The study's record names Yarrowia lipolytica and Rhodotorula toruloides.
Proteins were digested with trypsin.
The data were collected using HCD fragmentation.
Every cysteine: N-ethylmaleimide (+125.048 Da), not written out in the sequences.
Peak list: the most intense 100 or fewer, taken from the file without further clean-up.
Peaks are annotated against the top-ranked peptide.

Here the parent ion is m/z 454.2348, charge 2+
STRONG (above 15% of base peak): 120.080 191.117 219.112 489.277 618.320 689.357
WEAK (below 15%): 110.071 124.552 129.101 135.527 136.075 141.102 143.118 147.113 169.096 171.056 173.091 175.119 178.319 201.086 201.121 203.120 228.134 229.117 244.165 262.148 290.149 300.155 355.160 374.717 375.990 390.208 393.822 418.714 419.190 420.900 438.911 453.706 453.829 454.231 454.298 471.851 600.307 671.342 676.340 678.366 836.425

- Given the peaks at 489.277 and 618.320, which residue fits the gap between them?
  A gap of 129.043 fits glutamate (E), residue mass 129.043.

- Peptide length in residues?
  Length: 8 residues.

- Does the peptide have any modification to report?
  No, there is none to report.

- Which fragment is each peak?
  175.12 (y1), 262.15 (y2), 390.21 (y3), 489.28 (y4), 618.32 (y5), 689.36 (y6), 836.43 (y7), 418.71 (y7^2+), 219.11 (b2), 290.15 (b3), 419.19 (b4), 600.31 (y5-H2O), 671.34 (y6-H2O), 191.12 (a2), 454.23 (precursor^2+), 173.09 (internal AE-CO), 201.09 (internal AE), 201.12 (internal EV-CO), 228.13 (internal VQ), 229.12 (internal EV), 300.16 (internal AEV), 120.08 (imm(F))

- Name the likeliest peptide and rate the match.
  AFAEVQSR
Match confidence: 99%

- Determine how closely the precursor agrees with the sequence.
  Theoretical m/z = 454.2352, thus error = -1.0 ppm.

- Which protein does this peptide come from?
  BY PROTMAP: gi|342320670|gb|EGU12609.1| Proteophosphoglycan ppg4 [Rhodotorula glutinis ATCC 204091] (FGENESH: predicted gene_1.681, A0A0K3C8L8, Rhodotorula toruloides), residues 285 to 292; number of other genes with the same peptide: 3.